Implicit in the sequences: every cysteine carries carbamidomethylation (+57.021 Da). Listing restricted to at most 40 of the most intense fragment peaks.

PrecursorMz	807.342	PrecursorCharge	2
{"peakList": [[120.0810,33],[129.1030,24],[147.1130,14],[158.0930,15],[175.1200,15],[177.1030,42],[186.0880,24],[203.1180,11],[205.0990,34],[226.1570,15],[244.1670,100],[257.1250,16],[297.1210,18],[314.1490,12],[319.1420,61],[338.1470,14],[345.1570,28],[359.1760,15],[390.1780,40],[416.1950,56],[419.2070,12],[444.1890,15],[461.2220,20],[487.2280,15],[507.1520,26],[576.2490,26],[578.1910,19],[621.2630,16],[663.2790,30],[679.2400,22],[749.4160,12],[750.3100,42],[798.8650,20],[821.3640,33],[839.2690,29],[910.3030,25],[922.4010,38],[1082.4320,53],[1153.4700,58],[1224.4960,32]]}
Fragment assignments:
mz,ion
147.1130,y1 +K
244.1670,y2 +P
576.2490,y5 +GCD
663.2790,y6 +S
750.3100,y7 +S
821.3640,y8 +A
922.4010,y9 +T
1082.4320,y10 +C
1153.4700,y11 +A
1224.4960,y12 +A
205.0990,b2 +GF
319.1420,b3 +N
390.1780,b4 +A
461.2220,b5 +A
129.1030,y1-H2O
226.1570,y2-H2O
444.1890,b5-NH3
177.1030,a2
158.0930,int(NA-CO)
186.0880,int(NA)
257.1250,int(NAA)
120.0810,imm. F
Sequence: GFNAAACTASSGCDPK
Posterior probability: 99%
Molecular formula: C64H100N20O25S2
Theoretical neutral mass: 1612.6610 Da
Bonds covered: 12 of 15
Observed mass: 1612.669 Da
Residues the ladder does not order: G1-F2, G12-D14

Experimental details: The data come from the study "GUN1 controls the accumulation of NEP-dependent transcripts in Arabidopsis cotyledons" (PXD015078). Organism(s): Arabidopsis thaliana. Experimental condition: strain: Col-0; genotype: wild type; material: seedlings (cotyledons); treatment: none (no lincomycin); time: 6 days after sowing; extract: soluble protein fraction. The proteins underwent trypsin digestion. Instrument used: Q Exactive.